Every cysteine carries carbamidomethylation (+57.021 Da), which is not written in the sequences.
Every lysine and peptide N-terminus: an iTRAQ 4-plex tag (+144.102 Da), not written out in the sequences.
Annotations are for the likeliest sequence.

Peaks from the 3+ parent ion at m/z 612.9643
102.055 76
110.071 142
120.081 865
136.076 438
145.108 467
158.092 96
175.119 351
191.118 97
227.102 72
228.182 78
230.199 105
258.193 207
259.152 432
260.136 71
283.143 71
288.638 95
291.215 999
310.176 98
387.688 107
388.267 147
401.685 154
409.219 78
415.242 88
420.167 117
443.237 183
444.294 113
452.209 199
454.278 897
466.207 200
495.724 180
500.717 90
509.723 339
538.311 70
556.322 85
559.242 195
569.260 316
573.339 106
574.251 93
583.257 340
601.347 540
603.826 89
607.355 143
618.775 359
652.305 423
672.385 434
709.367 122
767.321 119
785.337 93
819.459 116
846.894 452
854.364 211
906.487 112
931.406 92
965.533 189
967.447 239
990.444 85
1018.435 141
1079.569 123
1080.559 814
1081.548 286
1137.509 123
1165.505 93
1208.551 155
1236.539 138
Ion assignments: 291.215: y1, 454.278: y2, 120.081: imm(F), 601.347: y3, 145.108: tag ion, 136.076: imm(Y), 672.385: y4, 618.775: b9^2, 583.257: b8^2, 509.723: b7^2, 466.207: b6^2, 559.242: b3-NH3, 1208.551: a9, 401.685: b5^2, 1018.435: b7, 1236.539: b9, 1137.509: a8, 709.367: y10^2, 420.167: b2, 819.459: y5, 906.487: y6, 288.638: b3^2, 574.251: b8-H2O^2, 785.337: b5-NH3, 1165.505: b8, 931.406: b6, 500.717: b7-H2O^2, 990.444: a7, 102.055: imm(E), 227.102: internal PE
Peptide: CDRPEESFAFYK
Probability correct: 99%
Lower-ranked matches: none found
Modified residues: only the fixed ones
Molecular formula: C77[13C]6H121N19[15N]2O24S
Calculated mass: 1835.8756 Da
Source protein: Protein SPATA31F3 (Spata31f3, Q80YD3)
Location: 316-327
Organism: Mus musculus
Neutral mass: 1835.871 Da
Order not shown by the fragments: C1-D2, P4-E5

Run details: Material from Mus musculus was analysed. Sample conditions: material: sperm; itraq mix: Cmtm4 knockout and wild type. Protease: trypsin. The data come from Q Exactive.